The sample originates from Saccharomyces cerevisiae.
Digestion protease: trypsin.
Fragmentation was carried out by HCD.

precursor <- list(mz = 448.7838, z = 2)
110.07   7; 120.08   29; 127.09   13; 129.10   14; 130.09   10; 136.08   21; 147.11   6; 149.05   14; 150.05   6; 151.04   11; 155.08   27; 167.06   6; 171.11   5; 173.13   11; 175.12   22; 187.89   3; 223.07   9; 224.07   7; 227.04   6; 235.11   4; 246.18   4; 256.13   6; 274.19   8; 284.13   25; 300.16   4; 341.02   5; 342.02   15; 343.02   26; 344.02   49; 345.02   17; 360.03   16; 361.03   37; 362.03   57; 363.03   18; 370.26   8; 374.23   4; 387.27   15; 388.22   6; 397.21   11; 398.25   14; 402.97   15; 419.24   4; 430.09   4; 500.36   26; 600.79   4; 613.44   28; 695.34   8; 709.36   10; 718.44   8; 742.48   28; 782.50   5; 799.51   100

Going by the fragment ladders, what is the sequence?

For precursor m/z 448.7838 and charge 2+: neutral mass 895.553 Da.

With water plus a proton (19.018) as the starting point, the y ladder from the C-terminus reads:
y1 175.12: +156.10 = R
y2 274.19: +99.07 = V
y3 387.27: +113.08 = L/I
y4 500.36: +113.09 = L/I
y5 613.44: +113.08 = L/I
y6 742.48: +129.04 = E
y7 799.51: +57.03 = G
Interval from the last y ion to the full peptide (MH+): 97.05 = P

We read the b series from the N-terminus, starting from a proton (1.007):
b2 155.08: +154.07 = a mass that would fit G + P
b3 284.13: +129.05 = E
b4 397.21: +113.08 = L/I

Sequence matched: PGELILVR (theoretical mass 895.549 Da). Telling L from I takes more than these masses.

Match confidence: confident, 99%
Fragment matches: 127.09: a2 | 155.08: b2 | 175.12: y1 | 256.13: a3 | 274.19: y2 | 284.13: b3 | 300.16: GEL internal | 387.27: y3 | 397.21: b4 | 500.36: y4 | 613.44: y5 | 742.48: y6 | 799.51: y7